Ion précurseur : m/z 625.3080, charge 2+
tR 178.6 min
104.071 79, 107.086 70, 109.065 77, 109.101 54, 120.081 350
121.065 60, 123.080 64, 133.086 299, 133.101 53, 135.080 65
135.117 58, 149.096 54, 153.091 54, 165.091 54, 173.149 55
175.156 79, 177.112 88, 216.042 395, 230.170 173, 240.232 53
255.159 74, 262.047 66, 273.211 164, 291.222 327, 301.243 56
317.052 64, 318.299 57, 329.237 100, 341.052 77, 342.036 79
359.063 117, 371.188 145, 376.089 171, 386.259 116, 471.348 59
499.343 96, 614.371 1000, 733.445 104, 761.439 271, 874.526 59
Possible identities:
- [+229.1629]-VGIDFLNY[+79.9663] (confidence 0.99)
Mods: a TMT 6/10/11-plex tag on the N-terminus and phosphorylation on Y8 | Elemental formula: C53[13C]4H86N10[15N]O18P | Monoisotopic mass: 1248.5994 Da | Mass error: +1.6 ppm | Explained intensity: 58% | Backbone bonds with an ion: 7 of 7 | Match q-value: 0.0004
Matched peaks:
- imm(F), 120.081
- imm(Y(ph)), 216.042
- cleaved tag, 230.170
- y1, 262.047
- a1, 301.243
- b1, 329.237
- y2-NH3, 359.063
- y2, 376.089
- b2, 386.259
- a3, 471.348
- b3, 499.343
- b4, 614.371
- a5, 733.445
- b5, 761.439
- b6, 874.526

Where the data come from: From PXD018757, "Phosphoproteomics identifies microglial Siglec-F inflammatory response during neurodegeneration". Taxonomy: Mus musculus. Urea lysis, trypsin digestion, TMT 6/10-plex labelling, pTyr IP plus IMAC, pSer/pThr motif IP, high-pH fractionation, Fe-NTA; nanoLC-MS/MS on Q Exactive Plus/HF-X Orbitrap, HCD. Conditions of this sample: method: TMT labelled, phosphopeptide enrichment, LC-MS/MS; extract: phosphotyrosine enrichment. The enzyme used for digestion was trypsin. Fragmentation technique: HCD.